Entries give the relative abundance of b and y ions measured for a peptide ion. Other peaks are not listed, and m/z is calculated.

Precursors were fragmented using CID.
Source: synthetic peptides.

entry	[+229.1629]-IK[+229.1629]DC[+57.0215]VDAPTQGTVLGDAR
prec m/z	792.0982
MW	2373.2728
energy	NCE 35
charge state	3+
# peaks
246.1561 12 = y2
343.2543 1 = b1
350.7597 1 = b2^2
408.2732 34 = b3^2
418.2045 2 = y4
488.2885 6 = b4^2
531.2885 3 = y5
537.8228 5 = b5^2
557.7962 4 = y11^2
595.3362 100 = b6^2
630.8547 32 = b7^2
679.3812 4 = b8^2
729.9050 4 = b9^2
731.4046 2 = y7
780.3777 3 = y15^2
815.5391 3 = b3
822.4450 3 = b11^2
872.9688 7 = b12^2
916.4847 4 = y9
922.5031 7 = b13^2
979.0450 2 = b14^2
1007.5558 2 = b15^2
1016.5202 4 = y17^2
1017.5323 4 = y10
1065.0693 52 = b16^2
1074.6382 2 = b5
1100.5879 2 = b17^2
1114.5851 14 = y11
1185.6222 23 = y12
1189.6652 9 = b6
1260.7023 9 = b7
1300.6492 4 = y13
1559.7483 5 = y15

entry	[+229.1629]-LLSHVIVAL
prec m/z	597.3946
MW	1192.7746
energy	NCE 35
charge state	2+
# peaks
302.2074 1 = y3
340.7183 10 = b4^2
390.2525 36 = b5^2
415.2915 1 = y4
446.7945 64 = b6^2
496.3287 100 = b7^2
531.8473 86 = b8^2
680.4293 4 = b4
779.4977 7 = b5
892.5817 7 = b6

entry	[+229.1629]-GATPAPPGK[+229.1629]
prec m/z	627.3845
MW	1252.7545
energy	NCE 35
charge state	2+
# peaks
287.1917 14 = b1
358.2288 38 = b2
376.2757 53 = y1
398.2499 2 = y6^2
433.2972 36 = y2
448.7738 3 = y7^2
459.2765 100 = b3
530.3500 58 = y3
556.3292 8 = b4
698.4398 12 = y5
724.4191 5 = b6
795.4926 99 = y6
821.4719 4 = b7
878.4933 20 = b8
896.5403 22 = y7
967.5774 8 = y8

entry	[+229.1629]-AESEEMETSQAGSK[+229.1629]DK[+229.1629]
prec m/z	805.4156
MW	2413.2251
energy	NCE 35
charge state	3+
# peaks
301.2073 7 = b1
376.2757 47 = y1
424.7839 2 = y3^2
430.2499 16 = b2
468.2999 5 = y4^2
491.3027 10 = y2
496.8107 17 = y5^2
517.2819 7 = b3
532.3292 15 = y6^2
596.3585 5 = y7^2
639.8745 13 = y8^2
646.3245 15 = b4
690.3984 32 = y9^2
754.9197 9 = y10^2
775.3671 37 = b5
820.4399 11 = y11^2
848.5605 4 = y3
884.9612 13 = y12^2
906.4076 21 = b6
935.5926 5 = y4
949.4825 9 = y13^2
962.4721 11 = b14^2
992.6141 33 = y5
1019.9856 100 = b15^2
1035.4502 18 = b7
1057.5198 13 = y15^2
1063.6511 16 = y6
1136.4979 8 = b8
1191.7097 2 = y7
1223.5299 4 = b9
1278.7418 3 = y8
1351.5885 2 = b10
1379.7894 2 = y9
1422.6256 2 = b11

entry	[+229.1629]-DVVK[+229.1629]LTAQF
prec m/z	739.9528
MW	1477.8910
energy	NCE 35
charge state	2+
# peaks
294.1448 1 = y2
345.1971 18 = b1
444.2656 12 = b2
450.7996 21 = b4^2
507.3416 24 = b5^2
543.3340 15 = b3
557.8654 56 = b6^2
579.3137 9 = y5
593.3840 59 = b7^2
657.4133 100 = b8^2
900.5919 7 = b4
936.5716 16 = y6
1013.6760 7 = b5
1035.6400 13 = y7
1114.7236 4 = b6
1134.7084 12 = y8
1185.7607 7 = b7

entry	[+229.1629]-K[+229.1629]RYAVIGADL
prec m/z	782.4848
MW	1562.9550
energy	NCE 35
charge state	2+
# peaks
489.2744 3 = y9^2
538.8527 8 = b5^2
587.3399 2 = y6
595.3947 5 = b6^2
623.9055 4 = b7^2
659.4240 5 = b8^2
716.9374 100 = b9^2
977.5414 1 = y9
1076.6981 1 = b5

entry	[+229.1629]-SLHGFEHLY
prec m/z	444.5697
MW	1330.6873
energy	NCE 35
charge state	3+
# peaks
182.0812 4 = y1
284.1762 11 = b3^2
295.1652 9 = y2
312.6870 4 = b4^2
386.2212 1 = b5^2
430.2863 11 = b2
450.7425 4 = b6^2
519.2719 100 = b7^2
561.2667 4 = y4
567.3452 2 = b3
575.8140 15 = b8^2
765.3566 7 = y6
771.4351 1 = b5
900.4777 3 = b6